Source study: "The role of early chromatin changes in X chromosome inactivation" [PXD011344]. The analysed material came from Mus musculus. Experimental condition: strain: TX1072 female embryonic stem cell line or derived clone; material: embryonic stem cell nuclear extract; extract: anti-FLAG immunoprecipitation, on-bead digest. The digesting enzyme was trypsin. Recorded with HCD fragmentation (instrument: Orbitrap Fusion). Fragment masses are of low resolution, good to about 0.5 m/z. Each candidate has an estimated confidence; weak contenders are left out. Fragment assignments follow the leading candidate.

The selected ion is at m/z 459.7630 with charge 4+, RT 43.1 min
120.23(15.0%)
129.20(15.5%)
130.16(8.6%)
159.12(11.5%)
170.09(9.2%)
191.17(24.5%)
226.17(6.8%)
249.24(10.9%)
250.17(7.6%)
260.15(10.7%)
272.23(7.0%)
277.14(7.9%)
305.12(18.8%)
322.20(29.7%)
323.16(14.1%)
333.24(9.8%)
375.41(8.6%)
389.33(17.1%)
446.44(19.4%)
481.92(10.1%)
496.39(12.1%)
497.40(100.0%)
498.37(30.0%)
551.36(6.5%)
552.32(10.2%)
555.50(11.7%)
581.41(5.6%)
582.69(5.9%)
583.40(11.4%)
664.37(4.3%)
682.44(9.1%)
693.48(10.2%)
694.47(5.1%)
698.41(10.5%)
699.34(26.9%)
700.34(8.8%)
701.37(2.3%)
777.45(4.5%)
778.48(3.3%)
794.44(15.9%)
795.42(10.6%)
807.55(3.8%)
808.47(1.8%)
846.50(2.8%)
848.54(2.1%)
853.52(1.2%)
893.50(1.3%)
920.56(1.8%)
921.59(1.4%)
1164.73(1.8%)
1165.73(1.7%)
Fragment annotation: 272.23 [y2 +PR] | 497.40 [y4 +PK] | 249.24 [y4^2] | 693.48 [y6 +PV] | 807.55 [y7 +N] | 920.56 [y8 +I] | 1164.73 [y10 +PF] | 582.69 [y10^2] | 389.33 [y10^3] | 496.39 [y13^3 +PPK] | 322.20 [a2] | 120.23 [imm. F] | 159.12 [imm. W] | 498.37 [y4+i] | 694.47 [y6+i] | 808.47 [y7+i] | 921.59 [y8+i] | 1165.73 [y10+i]
Possible sequences:
  WYPPKPFINPVPKPR | 0.99
Matched intensity: 45%
Cleavages seen: 7 of 14
Species: Mus musculus
Precursor neutral mass: 1835.023 Da